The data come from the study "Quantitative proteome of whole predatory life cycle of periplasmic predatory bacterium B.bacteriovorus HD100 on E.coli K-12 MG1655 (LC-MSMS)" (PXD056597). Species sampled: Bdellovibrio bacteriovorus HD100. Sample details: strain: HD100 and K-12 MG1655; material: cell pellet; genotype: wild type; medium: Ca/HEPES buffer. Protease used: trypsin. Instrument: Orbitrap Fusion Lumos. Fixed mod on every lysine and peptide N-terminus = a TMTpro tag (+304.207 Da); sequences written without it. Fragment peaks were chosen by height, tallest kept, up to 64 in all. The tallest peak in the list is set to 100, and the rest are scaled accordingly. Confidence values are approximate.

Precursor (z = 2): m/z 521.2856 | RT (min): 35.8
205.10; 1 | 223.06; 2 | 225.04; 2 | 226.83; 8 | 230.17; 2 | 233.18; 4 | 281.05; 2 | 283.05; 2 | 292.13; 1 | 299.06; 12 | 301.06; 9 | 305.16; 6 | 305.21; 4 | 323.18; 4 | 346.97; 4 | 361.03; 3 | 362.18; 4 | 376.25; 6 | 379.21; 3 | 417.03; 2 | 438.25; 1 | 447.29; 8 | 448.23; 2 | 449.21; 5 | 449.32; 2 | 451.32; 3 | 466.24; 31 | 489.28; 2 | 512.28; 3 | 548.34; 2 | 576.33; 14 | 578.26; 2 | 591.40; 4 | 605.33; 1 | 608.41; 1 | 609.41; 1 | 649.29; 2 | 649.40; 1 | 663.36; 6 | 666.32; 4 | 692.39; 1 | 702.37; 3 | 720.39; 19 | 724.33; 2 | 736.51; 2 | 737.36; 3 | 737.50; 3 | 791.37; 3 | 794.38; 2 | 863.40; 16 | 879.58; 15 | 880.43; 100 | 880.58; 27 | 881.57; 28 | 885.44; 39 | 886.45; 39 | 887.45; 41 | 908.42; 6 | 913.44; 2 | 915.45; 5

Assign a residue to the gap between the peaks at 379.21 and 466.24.
The step is 87.03; serine (S) has residue mass 87.03 and matches it.

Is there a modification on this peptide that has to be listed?
No reportable modification.

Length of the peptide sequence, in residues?
7 residues long.

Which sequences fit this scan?
AAESGFR (confidence 0.98)

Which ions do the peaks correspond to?
379.21 is y3, 466.24 is y4, 666.32 is y6, 376.25 is b1, 447.29 is b2, 576.33 is b3, 663.36 is b4, 720.39 is b5, 305.16 is y2-NH3, 362.18 is y3-NH3, 448.23 is y4-H2O, 449.21 is y4-NH3, 578.26 is y5-NH3, 649.29 is y6-NH3, 702.37 is b5-H2O, 548.34 is a3, 692.39 is a5, 512.28 is precursor-H2O^2, 292.13 is internal-SGF, 305.21 is whole tag

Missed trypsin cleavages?
The peptide contains none.

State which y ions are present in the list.
y3, y4 and y6.